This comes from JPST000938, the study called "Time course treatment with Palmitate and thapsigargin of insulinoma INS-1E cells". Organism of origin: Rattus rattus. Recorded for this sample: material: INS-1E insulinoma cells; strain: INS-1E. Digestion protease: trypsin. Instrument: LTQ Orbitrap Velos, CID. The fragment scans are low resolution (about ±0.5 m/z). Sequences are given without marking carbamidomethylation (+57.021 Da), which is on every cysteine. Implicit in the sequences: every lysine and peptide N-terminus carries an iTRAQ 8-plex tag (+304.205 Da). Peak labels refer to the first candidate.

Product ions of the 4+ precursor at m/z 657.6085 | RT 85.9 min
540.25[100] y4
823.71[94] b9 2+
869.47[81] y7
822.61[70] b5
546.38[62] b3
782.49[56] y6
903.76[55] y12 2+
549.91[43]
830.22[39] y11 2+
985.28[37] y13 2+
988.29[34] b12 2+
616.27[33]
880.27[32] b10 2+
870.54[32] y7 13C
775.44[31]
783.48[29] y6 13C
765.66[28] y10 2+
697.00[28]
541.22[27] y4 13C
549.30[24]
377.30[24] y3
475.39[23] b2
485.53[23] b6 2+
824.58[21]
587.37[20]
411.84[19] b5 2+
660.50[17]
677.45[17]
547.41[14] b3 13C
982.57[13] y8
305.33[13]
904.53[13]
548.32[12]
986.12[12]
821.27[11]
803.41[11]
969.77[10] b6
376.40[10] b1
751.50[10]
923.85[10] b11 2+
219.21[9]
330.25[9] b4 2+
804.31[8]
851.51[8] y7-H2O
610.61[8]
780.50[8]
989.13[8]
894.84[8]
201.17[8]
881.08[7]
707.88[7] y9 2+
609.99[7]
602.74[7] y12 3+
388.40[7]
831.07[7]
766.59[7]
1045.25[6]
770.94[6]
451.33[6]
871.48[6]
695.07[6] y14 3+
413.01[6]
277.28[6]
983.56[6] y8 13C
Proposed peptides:
1. AVALYFEDKLSEIYSDR: very high
Precursor mass error: -2.1 ppm; Explained intensity: 68%; Cleavages seen: 14 of 16; Order not shown by the fragments: S15-R17